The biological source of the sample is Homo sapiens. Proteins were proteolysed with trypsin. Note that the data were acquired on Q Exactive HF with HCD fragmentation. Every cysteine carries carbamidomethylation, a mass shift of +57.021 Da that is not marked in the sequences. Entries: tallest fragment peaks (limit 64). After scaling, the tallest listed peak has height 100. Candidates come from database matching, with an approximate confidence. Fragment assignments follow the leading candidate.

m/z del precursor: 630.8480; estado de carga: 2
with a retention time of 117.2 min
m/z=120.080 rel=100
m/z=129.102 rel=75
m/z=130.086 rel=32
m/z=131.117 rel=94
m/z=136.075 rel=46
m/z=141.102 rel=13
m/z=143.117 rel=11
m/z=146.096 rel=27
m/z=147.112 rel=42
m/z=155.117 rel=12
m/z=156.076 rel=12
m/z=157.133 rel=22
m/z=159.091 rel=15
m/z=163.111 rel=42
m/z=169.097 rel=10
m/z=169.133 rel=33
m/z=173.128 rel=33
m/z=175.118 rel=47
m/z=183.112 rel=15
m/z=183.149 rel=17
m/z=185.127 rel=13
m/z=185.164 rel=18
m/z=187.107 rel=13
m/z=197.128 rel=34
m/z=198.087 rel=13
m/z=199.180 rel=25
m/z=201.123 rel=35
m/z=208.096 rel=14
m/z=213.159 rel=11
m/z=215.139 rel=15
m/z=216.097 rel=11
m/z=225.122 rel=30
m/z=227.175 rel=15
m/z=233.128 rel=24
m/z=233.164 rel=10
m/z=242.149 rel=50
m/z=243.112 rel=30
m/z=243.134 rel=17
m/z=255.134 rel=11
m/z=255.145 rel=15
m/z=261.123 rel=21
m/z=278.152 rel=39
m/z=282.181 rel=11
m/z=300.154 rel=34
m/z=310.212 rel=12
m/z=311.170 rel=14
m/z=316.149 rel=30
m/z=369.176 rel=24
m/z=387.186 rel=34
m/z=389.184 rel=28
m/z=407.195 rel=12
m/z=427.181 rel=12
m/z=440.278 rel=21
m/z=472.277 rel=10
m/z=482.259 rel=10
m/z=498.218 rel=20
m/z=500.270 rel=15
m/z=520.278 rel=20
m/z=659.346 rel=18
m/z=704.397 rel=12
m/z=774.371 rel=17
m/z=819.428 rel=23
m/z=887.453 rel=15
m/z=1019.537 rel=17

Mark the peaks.
y1-18 at 129.102, b2 at 242.149, y1 at 147.112, y2 at 278.152, int. LDA at 300.154, int. SLDA at 387.186, y1-17 at 130.086, int. SLD at 316.149, b2-17 at 225.122, y3-18 at 389.184, y7 at 819.428, y2-17 at 261.123, y4 at 520.278, y9 at 1019.537, b3-18 at 311.170, y6 at 704.397, y3 at 407.195

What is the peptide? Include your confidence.
LQSLDALLEMK (confidence 0.99)

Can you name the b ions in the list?
b2.

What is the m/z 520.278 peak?
The ion observed at m/z 520.278 is y4. It represents the last 4 residues (LEMK), charge 1+.

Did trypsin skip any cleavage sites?
No site was missed.

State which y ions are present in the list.
y1, y2, y3, y4, y6, y7 and y9.